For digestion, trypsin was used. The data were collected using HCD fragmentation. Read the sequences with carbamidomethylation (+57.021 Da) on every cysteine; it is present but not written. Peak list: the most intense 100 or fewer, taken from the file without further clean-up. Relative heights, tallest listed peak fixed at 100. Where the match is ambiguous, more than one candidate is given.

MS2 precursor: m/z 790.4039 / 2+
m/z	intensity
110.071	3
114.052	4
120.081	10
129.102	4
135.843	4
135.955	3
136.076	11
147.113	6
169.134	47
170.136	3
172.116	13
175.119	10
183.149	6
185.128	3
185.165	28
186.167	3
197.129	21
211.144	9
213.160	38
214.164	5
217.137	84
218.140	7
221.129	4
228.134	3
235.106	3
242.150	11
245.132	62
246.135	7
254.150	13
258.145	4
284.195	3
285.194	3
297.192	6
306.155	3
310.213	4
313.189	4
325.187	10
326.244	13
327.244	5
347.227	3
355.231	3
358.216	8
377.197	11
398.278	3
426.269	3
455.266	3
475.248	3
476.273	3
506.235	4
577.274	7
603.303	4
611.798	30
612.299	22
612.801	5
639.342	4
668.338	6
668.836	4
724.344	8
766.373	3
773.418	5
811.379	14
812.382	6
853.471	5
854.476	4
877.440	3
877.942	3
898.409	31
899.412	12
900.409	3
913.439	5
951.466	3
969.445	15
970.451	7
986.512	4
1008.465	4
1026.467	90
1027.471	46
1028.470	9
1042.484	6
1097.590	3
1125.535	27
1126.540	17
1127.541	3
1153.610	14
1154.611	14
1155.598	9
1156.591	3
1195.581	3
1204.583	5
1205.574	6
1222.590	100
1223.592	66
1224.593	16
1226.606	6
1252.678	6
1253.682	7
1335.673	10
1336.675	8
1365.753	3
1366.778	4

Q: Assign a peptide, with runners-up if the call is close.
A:
#1 MILPVGASSFAEAMR, 99%

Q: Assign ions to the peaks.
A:
| m/z | ion |
|---|---|
| 120.081 | F immonium |
| 169.134 | PV-CO internal |
| 170.136 | PV-CO internal 13C |
| 175.119 | y1 |
| 183.149 | LP-CO internal |
| 197.129 | PV internal |
| 211.144 | LP internal |
| 217.137 | a2 |
| 218.140 | a2 13C |
| 228.134 | VGA internal |
| 235.106 | SF internal |
| 245.132 | b2 |
| 246.135 | b2 13C |
| 254.150 | PVG internal |
| 310.213 | LPV internal |
| 325.187 | PVGA internal |
| 358.216 | b3 |
| 377.197 | y3 |
| 455.266 | b4 |
| 506.235 | y4 |
| 577.274 | y5 |
| 611.798 | y12 2+ |
| 612.299 | y12 2+ 13C |
| 612.801 | y12 2+ 13C2 |
| 668.338 | y13 2+ |
| 668.836 | y13 2+ 13C |
| 724.344 | y6 |
| 811.379 | y7 |
| 812.382 | y7 13C |
| 898.409 | y8 |
| 899.412 | y8 13C |
| 900.409 | y8 13C2 |
| 969.445 | y9 |
| 970.451 | y9 13C |
| 1008.465 | y10-H2O |
| 1026.467 | y10 |
| 1027.471 | y10 13C |
| 1028.470 | y10 13C2 |
| 1125.535 | y11 |
| 1126.540 | y11 13C |
| 1127.541 | y11 13C2 |
| 1204.583 | y12-H2O |
| 1222.590 | y12 |
| 1223.592 | y12 13C |
| 1224.593 | y12 13C2 |
| 1335.673 | y13 |
| 1336.675 | y13 13C |

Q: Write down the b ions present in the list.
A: b2, b3 and b4.

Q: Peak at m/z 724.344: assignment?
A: That peak, m/z 724.344, is y6: the last 6 residues (FAEAMR), charge 1+.

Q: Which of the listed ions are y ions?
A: y1, y3, y4, y5, y6, y7, y8, y9, y10, y11, y12 and y13.